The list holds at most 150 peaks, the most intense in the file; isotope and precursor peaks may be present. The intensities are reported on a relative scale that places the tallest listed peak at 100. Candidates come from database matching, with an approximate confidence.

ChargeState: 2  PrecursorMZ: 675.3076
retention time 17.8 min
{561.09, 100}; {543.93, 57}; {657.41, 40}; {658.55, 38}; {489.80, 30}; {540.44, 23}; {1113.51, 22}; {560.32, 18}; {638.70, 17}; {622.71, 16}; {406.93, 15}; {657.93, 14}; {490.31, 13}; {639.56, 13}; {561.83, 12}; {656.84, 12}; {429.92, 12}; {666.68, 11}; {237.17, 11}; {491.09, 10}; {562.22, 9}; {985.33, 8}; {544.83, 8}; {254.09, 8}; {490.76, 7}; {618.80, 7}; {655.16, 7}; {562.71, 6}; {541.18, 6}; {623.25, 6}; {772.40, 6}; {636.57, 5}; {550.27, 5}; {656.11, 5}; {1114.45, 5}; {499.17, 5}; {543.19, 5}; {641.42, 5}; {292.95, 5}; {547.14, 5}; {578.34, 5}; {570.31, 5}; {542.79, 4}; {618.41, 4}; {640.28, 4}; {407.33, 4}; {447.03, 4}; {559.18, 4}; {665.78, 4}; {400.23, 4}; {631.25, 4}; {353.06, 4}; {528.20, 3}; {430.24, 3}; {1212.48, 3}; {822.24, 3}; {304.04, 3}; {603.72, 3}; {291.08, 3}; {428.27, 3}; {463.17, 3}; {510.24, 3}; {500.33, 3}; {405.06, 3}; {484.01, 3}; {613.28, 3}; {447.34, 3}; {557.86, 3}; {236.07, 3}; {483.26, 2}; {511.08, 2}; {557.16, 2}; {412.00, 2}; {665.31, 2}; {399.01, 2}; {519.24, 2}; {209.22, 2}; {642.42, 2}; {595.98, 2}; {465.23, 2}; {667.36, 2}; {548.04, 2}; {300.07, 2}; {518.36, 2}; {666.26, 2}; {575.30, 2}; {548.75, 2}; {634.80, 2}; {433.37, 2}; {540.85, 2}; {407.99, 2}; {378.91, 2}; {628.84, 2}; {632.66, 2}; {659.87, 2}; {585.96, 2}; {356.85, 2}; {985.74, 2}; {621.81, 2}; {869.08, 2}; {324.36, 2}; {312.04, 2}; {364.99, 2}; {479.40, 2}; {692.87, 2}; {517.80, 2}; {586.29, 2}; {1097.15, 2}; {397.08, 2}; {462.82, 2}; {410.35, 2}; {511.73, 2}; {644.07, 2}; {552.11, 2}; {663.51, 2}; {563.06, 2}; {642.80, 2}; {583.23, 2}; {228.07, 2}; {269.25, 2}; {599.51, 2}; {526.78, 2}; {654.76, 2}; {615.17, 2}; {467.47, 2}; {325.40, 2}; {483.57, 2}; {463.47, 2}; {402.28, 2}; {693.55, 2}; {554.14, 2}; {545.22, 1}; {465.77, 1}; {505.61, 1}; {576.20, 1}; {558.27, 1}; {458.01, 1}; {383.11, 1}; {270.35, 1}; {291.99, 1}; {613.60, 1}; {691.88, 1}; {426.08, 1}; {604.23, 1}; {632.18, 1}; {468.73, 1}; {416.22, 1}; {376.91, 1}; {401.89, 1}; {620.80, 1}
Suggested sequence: HVKYEDDNSSR, 0.98
PTMs: none
Chemical formula: C55H84N18O22
Monoisotopic mass: 1348.6008 Da
Error: -0.1 ppm
Precursor neutral mass: 1348.601 Da
Annotation:
a2: 209.22
b2: 237.17
y4: 463.17
b4-H2O: 510.24
y5-H2O: 560.32
y5: 578.34
b5-NH3: 640.28
b5: 657.41
b6: 772.40
y8: 985.33
y9: 1113.51
y9+i: 1114.45
y10: 1212.48

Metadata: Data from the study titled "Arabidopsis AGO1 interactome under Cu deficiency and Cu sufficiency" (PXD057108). The material is from Arabidopsis thaliana. Sample conditions: strain: Col-0; material: seedlings; time: 12 days growth; extract: Strep-Tactin affinity purification of TST-AGO1 complexes. Proteins were proteolysed with trypsin. Note that the data were acquired on Orbitrap Fusion with CID fragmentation. Fragment m/z values are accurate only to about 0.5.